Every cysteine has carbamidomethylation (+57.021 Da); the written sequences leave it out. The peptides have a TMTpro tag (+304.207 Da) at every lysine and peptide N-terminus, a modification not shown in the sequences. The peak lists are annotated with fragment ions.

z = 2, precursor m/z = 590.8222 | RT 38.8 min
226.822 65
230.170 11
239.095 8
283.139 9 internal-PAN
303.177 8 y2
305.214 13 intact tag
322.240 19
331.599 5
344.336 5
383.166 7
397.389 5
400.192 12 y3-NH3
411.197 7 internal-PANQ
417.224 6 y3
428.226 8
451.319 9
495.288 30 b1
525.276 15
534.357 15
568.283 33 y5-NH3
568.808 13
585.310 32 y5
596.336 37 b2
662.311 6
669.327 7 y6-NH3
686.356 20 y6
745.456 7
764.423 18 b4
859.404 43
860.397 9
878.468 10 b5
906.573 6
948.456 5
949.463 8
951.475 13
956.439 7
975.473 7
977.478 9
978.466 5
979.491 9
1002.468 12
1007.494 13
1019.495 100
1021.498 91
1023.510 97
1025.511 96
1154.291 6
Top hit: W(kyn)TPANQR
Chance of being right: 90%
PTMs: oxidation to kynurenine on W1; Chemical formula: C45[13C]7H82N14[15N]2O15; Monoisotopic mass: 1179.6321 Da; Mass error: -1.9 ppm; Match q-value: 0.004; Protein: Citrate synthase (citZ, Q6MQB4); Organism: Bdellovibrio bacteriovorus; Neutral mass: 1179.630 Da; Order not shown by the fragments: P3-A4, Q6-R7

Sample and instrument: Cleavage enzyme: trypsin. Spectra from Orbitrap Fusion Lumos.